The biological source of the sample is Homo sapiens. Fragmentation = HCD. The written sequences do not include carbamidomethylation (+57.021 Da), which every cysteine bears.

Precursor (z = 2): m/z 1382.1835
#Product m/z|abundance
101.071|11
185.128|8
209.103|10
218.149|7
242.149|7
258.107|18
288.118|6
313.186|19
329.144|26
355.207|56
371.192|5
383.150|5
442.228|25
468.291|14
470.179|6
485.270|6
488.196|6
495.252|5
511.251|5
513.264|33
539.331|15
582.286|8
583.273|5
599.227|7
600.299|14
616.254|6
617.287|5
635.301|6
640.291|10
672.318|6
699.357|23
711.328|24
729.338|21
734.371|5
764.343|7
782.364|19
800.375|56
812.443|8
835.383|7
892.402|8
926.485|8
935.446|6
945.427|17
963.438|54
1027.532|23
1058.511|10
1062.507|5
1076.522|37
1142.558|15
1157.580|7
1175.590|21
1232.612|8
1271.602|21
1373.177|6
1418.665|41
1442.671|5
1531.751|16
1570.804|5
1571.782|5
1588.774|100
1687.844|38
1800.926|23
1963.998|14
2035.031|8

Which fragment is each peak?
218.149 is y2, 355.207 is y3, 468.291 is y4, 539.331 is y5, 699.357 is y6, 812.443 is y7, 926.485 is y8, 1027.532 is y9, 1142.558 is y10, 1271.602 is y11, 1418.665 is y12, 1531.751 is y13, 1588.774 is y14, 1687.844 is y15, 1800.926 is y16, 1963.998 is y17, 2035.031 is y18, 185.128 is b2, 313.186 is b3, 442.228 is b4, 513.264 is b5, 600.299 is b6, 729.338 is b7, 800.375 is b8, 963.438 is b9, 1076.522 is b10, 1175.590 is b11, 1232.612 is b12, 495.252 is b5-18, 582.286 is b6-18, 583.273 is b6-17, 711.328 is b7-18, 782.364 is b8-18, 945.427 is b9-18, 1058.511 is b10-18, 1157.580 is b11-18, 485.270 is a5, 935.446 is a9, 1373.177 is p-18(2+), 209.103 is internal HA, 242.149 is internal LQ, 258.107 is internal QE, 288.118 is internal EAS, 329.144 is internal QEA, 371.192 is internal LQE, 101.071 is imm(Q)

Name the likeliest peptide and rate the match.
ALQEASEAYLVGLFEDTNLCAIHAK
Reliability: very high

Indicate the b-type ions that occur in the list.
b2, b3, b4, b5, b6, b7, b8, b9, b10, b11 and b12.

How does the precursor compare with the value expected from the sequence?
The calculated value is m/z 1382.1865, and the resulting error is -2.2 ppm.

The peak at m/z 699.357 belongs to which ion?
Identity of m/z 699.357: y6 - the last 6 residues (CAIHAK), charge 1+.